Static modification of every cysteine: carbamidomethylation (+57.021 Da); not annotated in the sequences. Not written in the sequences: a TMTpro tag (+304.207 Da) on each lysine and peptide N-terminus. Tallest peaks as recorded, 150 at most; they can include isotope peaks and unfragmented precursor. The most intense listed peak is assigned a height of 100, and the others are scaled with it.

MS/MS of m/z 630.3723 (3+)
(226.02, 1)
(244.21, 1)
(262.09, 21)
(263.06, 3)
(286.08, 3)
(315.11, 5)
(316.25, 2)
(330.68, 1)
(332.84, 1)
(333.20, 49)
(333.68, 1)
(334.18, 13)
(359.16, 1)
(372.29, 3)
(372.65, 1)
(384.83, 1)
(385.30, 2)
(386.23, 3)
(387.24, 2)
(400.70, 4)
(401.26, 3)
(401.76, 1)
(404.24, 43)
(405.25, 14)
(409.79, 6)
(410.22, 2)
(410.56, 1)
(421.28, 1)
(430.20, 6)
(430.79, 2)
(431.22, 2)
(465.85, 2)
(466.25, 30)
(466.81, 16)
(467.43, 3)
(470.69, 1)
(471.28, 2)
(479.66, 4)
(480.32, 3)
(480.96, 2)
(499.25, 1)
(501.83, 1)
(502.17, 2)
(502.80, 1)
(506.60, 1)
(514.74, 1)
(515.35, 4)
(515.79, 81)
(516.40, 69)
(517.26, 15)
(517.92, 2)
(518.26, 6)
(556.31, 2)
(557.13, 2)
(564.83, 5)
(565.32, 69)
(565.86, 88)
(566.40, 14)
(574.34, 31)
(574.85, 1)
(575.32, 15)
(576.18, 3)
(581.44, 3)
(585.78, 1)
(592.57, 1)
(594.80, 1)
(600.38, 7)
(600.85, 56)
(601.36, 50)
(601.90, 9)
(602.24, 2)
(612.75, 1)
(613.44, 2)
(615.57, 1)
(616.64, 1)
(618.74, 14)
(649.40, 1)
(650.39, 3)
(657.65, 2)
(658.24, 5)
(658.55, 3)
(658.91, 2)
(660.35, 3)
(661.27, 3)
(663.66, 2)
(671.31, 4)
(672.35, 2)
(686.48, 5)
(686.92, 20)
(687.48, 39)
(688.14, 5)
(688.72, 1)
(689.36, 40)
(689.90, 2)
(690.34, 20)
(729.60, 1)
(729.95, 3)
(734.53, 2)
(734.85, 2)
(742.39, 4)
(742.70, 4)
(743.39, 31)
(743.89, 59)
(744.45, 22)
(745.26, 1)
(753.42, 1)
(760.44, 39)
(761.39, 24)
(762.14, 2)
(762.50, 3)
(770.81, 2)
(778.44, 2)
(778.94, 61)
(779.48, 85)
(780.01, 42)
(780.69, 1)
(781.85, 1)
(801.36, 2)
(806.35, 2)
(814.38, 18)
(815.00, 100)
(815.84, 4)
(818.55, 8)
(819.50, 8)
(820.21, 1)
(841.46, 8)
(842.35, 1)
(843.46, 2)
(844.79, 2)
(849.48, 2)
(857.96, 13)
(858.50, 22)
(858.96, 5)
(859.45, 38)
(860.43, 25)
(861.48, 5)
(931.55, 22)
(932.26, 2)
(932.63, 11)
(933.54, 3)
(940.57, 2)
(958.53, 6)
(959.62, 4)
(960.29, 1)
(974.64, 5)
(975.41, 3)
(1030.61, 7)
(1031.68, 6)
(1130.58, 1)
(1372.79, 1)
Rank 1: LLETGLVVADGLAASR (99%)
Formula: C77[13C]7H146N20[15N]2O26
Calculated mass: 1888.0954 Da
Neutral mass: 1888.095 Da
Peak identities: 262.09 is y2; 333.20 is y3; 386.23 is y4-H2O; 404.24 is y4; 405.25 is y4 M+1; 430.20 is y9 2+; 564.83 is y12 2+; 565.86 is b8 2+; 574.34 is y6; 600.85 is b9 2+; 658.55 is b10 2+; 660.35 is b3; 686.92 is b11 2+; 689.36 is y7; 742.39 is y8-H2O; 743.89 is b12 2+; 760.44 is y8; 778.94 is b13 2+; 814.38 is b14 2+; 818.55 is b5; 841.46 is y9-H2O; 842.35 is y9-H2O M+1; 858.50 is b15 2+; 859.45 is y9; 860.43 is y9 M+1; 931.55 is b6; 958.53 is y10; 959.62 is y10 M+1; 1030.61 is b7

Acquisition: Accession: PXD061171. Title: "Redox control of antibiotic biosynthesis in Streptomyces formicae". Taxon: Streptomyces formicae. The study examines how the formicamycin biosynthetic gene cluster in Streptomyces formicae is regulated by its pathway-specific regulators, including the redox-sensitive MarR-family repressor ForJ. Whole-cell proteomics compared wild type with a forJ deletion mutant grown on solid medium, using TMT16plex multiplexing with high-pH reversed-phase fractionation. For digestion, trypsin was used. MS instrument: Orbitrap Eclipse | fragmentation: CID. Low-resolution MS/MS; allow 0.5 m/z on fragment masses.